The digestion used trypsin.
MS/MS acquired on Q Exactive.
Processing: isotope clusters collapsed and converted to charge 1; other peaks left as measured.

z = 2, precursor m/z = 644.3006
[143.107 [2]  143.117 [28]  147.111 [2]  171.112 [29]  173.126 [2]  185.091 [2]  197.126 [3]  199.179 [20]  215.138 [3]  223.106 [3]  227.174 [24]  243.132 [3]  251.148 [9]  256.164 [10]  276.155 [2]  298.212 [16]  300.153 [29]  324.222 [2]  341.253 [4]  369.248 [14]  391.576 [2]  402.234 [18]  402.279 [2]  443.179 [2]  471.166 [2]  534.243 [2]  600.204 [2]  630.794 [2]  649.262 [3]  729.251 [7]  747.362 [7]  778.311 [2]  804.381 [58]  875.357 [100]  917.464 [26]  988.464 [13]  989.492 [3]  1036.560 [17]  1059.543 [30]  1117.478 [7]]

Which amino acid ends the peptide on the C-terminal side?
It is lysine (K).

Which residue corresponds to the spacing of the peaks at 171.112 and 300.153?
The gap equals 129.041 and corresponds to glutamate (E), which has a residue mass of 129.043.

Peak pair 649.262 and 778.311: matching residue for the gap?
The distance between the peaks is 129.049, which fits the residue mass of glutamate (E), 129.043.

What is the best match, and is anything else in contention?
1) GLELPEDEEEK | firm

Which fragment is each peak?
147.111 -> y1; 276.155 -> y2; 534.243 -> y4; 649.262 -> y5; 778.311 -> y6; 875.357 -> y7; 1117.478 -> y9; 171.112 -> b2; 300.153 -> b3; 143.117 -> a2; 215.138 -> LE-CO internal; 243.132 -> LE internal; 471.166 -> PEDE internal; 729.251 -> PEDEEE internal

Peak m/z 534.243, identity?
Peak at m/z 534.243, assigned y4: the last 4 residues (EEEK), charge 1+.

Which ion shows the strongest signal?
The ion y7 accounts for m/z 875.357: the last 7 residues (PEDEEEK), charge 1+.

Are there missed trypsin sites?
No, none.